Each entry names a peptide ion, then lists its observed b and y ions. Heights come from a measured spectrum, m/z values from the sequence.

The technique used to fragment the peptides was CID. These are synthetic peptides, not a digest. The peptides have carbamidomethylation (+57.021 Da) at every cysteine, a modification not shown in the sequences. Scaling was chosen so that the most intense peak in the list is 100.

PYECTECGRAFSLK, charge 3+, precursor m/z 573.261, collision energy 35
260.197 : 1 <y2>
261.123 : 11 <b2>
347.229 : 2 <y3>
390.166 : 7 <b3>
469.747 : 11 <y8^2>
494.297 : 1 <y4>
534.269 : 4 <y9^2>
550.197 : 3 <b4>
565.334 : 3 <y5>
584.793 : 8 <y10^2>
612.742 : 2 <b10^2>
664.808 : 26 <y11^2>
686.276 : 3 <b11^2>
721.436 : 8 <y6>
729.792 : 100 <b12^2>
778.457 : 2 <y7>
780.287 : 2 <b6>
786.334 : 4 <b13^2>
810.861 : 86 <y13^2>
938.488 : 2 <y8>

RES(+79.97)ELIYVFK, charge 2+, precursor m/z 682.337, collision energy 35
286.151 : 40 <b2>
294.181 : 88 <y2>
348.142 : 1 <b5^2>
391.744 : 1 <y6^2>
393.250 : 30 <y3>
453.149 : 3 <b3>
456.265 : 5 <y7^2>
486.215 : 4 <b7^2>
535.750 : 12 <b8^2>
539.765 : 5 <y8^2>
556.313 : 99 <y4>
582.192 : 11 <b4>
604.286 : 6 <y9^2>
609.284 : 3 <b9^2>
669.397 : 24 <y5>
695.276 : 22 <b5>
782.481 : 21 <y6>
808.360 : 91 <b6>
911.524 : 51 <y7>
971.423 : 63 <b7>
1070.492 : 100 <b8>
1078.522 : 22 <y8>
1207.565 : 2 <y9>
1217.560 : 31 <b9>

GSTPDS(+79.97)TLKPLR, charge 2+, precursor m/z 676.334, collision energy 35
288.203 : 2 <y2>
343.161 : 2 <b4>
364.245 : 1 <y6^2>
385.256 : 68 <y3>
447.744 : 7 <y7^2>
458.188 : 4 <b5>
484.210 : 3 <b9^2>
505.258 : 62 <y8^2>
513.351 : 19 <y4>
532.737 : 2 <b10^2>
553.784 : 100 <y9^2>
589.279 : 6 <b11^2>
604.308 : 20 <y10^2>
625.187 : 3 <b6>
626.435 : 32 <y5>
647.824 : 26 <y11^2>
726.234 : 2 <b7>
727.482 : 5 <y6>
839.318 : 3 <b8>
894.481 : 6 <y7>
967.413 : 16 <b9>
1009.508 : 5 <y8>
1106.561 : 10 <y9>
1177.550 : 2 <b11>

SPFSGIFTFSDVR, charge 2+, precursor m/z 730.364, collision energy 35
274.187 : 46 <y2>
332.160 : 8 <b3>
389.214 : 2 <y3>
419.193 : 9 <b4>
476.214 : 12 <b5>
564.788 : 2 <y10^2>
589.298 : 23 <b6>
623.315 : 20 <y5>
638.322 : 15 <y11^2>
686.848 : 18 <y12^2>
724.362 : 11 <y6>
736.366 : 2 <b7>
837.414 : 6 <b8>
871.431 : 100 <y7>
984.483 : 22 <b9>
1041.536 : 58 <y9>
1071.515 : 1 <b10>
1128.568 : 30 <y10>
1186.542 : 64 <b11>
1275.637 : 12 <y11>
1285.610 : 4 <b12>

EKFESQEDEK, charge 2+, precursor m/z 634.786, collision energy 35
258.145 : 35 <b2>
276.155 : 51 <y2>
391.182 : 12 <y3>
405.213 : 14 <b3>
506.217 : 2 <y8^2>
520.225 : 14 <y4>
534.256 : 11 <b4>
561.733 : 6 <b9^2>
570.264 : 21 <y9^2>
621.288 : 1 <b5>
648.284 : 7 <y5>
735.316 : 53 <y6>
749.346 : 3 <b6>
864.358 : 39 <y7>
878.389 : 6 <b7>
993.416 : 80 <b8>
1011.427 : 100 <y8>
1122.459 : 13 <b9>

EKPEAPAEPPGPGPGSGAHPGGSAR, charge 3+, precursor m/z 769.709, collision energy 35
447.231 : 2 <y5>
484.240 : 1 <b4>
525.757 : 3 <y12^2>
544.284 : 14 <y6>
555.277 : 7 <b5>
602.794 : 6 <y14^2>
631.305 : 2 <y15^2>
679.832 : 3 <y16^2>
681.343 : 3 <y7>
706.346 : 3 <b15^2>
723.367 : 1 <b7>
728.358 : 100 <y17^2>
749.862 : 2 <b16^2>
752.380 : 14 <y8>
792.879 : 2 <y18^2>
809.401 : 2 <y9>
813.892 : 1 <b18^2>
828.398 : 2 <y19^2>
852.410 : 8 <b8>
876.924 : 42 <y20^2>
882.421 : 3 <b19^2>
912.443 : 10 <y21^2>
1025.490 : 47 <y23^2>
1050.508 : 1 <y12>

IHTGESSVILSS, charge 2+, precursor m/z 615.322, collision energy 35
193.082 : 13 <y2>
251.150 : 3 <b2>
306.166 : 16 <y3>
352.198 : 1 <b3>
356.667 : 4 <b7^2>
406.201 : 7 <b8^2>
409.219 : 1 <b4>
419.250 : 14 <y4>
462.743 : 40 <b9^2>
518.318 : 3 <y5>
519.285 : 91 <b10^2>
538.262 : 10 <b5>
558.780 : 13 <y11^2>
562.801 : 100 <b11^2>
605.350 : 59 <y6>
625.294 : 2 <b6>
692.383 : 3 <y7>
712.326 : 4 <b7>
811.394 : 44 <b8>
821.425 : 7 <y8>
878.447 : 2 <y9>
924.479 : 97 <b9>
979.494 : 3 <y10>
1037.563 : 97 <b10>

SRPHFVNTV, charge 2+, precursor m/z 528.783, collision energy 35
219.134 : 8 <y2>
244.140 : 19 <b2>
313.164 : 5 <b5^2>
333.177 : 8 <y3>
341.193 : 2 <b3>
362.698 : 10 <b6^2>
419.720 : 58 <b7^2>
432.245 : 5 <y4>
470.243 : 100 <b8^2>
478.252 : 24 <b4>
485.267 : 2 <y8^2>
579.314 : 6 <y5>
625.320 : 31 <b5>
724.389 : 52 <b6>
813.425 : 32 <y7>
838.432 : 16 <b7>
939.480 : 1 <b8>

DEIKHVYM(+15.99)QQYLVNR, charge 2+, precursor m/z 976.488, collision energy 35
289.162 : 4 <y2>
358.161 : 8 <b3>
388.230 : 12 <y3>
501.314 : 12 <y4>
623.315 : 4 <b5>
664.378 : 20 <y5>
665.335 : 4 <y10^2>
722.383 : 64 <b6>
733.864 : 64 <y11^2>
792.436 : 16 <y6>
797.912 : 44 <y12^2>
854.454 : 64 <y13^2>
885.446 : 20 <b7>
918.975 : 60 <y14^2>
920.495 : 24 <y7>
1032.482 : 8 <b8>
1067.530 : 24 <y8>
1160.541 : 4 <b9>
1230.594 : 100 <y9>
1288.599 : 8 <b10>
1329.662 : 60 <y10>
1451.662 : 8 <b11>
1466.721 : 76 <y11>
1564.746 : 8 <b12>
1663.815 : 12 <b13>
1777.858 : 4 <b14>

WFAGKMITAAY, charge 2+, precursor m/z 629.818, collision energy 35
182.081 : 7 <y1>
253.118 : 15 <y2>
324.155 : 5 <y3>
334.155 : 29 <b2>
361.178 : 2 <b6^2>
399.215 : 3 <y7^2>
405.192 : 17 <b3>
425.203 : 16 <y4>
427.726 : 2 <y8^2>
462.214 : 3 <b4>
463.244 : 2 <y9^2>
468.244 : 3 <b8^2>
503.763 : 22 <b9^2>
538.287 : 22 <y5>
539.281 : 100 <b10^2>
590.309 : 8 <b5>
669.328 : 3 <y6>
721.349 : 4 <b6>
797.423 : 2 <y7>
834.433 : 30 <b7>
854.444 : 23 <y8>
925.481 : 67 <y9>
935.481 : 11 <b8>
1006.518 : 32 <b9>
1072.550 : 4 <y10>
1077.555 : 34 <b10>

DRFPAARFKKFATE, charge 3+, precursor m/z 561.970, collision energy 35
249.108 : 9 <y2>
272.135 : 3 <b2>
320.145 : 3 <y3>
407.720 : 8 <b7^2>
419.204 : 3 <b3>
435.740 : 3 <y7^2>
467.214 : 3 <y4>
481.254 : 9 <b8^2>
513.790 : 100 <y8^2>
516.257 : 3 <b4>
545.301 : 6 <b9^2>
587.294 : 3 <b5>
595.309 : 4 <y5>
609.349 : 12 <b10^2>
633.354 : 6 <y11^2>
658.331 : 3 <b6>
682.883 : 11 <b11^2>
706.888 : 8 <y12^2>
718.401 : 46 <b12^2>
723.404 : 1 <y6>
768.925 : 8 <b13^2>
870.472 : 3 <y7>

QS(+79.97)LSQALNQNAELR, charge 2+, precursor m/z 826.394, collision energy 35
288.203 : 11 <y2>
409.148 : 2 <b3>
417.246 : 17 <y3>
479.259 : 3 <y8^2>
488.283 : 13 <y4>
496.180 : 2 <b4>
578.807 : 7 <y10^2>
602.326 : 28 <y5>
622.323 : 10 <y11^2>
624.239 : 3 <b5>
678.865 : 13 <y12^2>
695.276 : 2 <b6>
730.384 : 30 <y6>
762.364 : 2 <y13^2>
808.360 : 35 <b7>
844.427 : 100 <y7>
922.403 : 2 <b8>
957.511 : 41 <y8>
1028.548 : 55 <y9>
1156.607 : 8 <y10>
1235.542 : 2 <b11>
1243.639 : 8 <y11>
1356.723 : 2 <y12>
1364.584 : 2 <b12>
1477.668 : 2 <b13>

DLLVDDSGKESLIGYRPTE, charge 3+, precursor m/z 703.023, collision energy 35
229.118 : 2 <b2>
342.202 : 3 <b3>
346.161 : 7 <y3>
418.219 : 10 <y7^2>
441.271 : 4 <b4>
502.262 : 8 <y4>
556.298 : 1 <b5>
580.278 : 4 <b11^2>
636.820 : 19 <b12^2>
665.325 : 31 <y5>
671.325 : 3 <b6>
675.357 : 3 <y12^2>
693.362 : 47 <b13^2>
722.347 : 100 <y6>
758.357 : 1 <b7>
776.386 : 1 <y14^2>
803.404 : 6 <b15^2>
833.900 : 11 <y15^2>
835.431 : 22 <y7>
881.455 : 43 <b16^2>
883.434 : 14 <y16^2>
939.976 : 9 <y17^2>
980.505 : 6 <b18^2>
1159.548 : 3 <b11>
1272.632 : 14 <b12>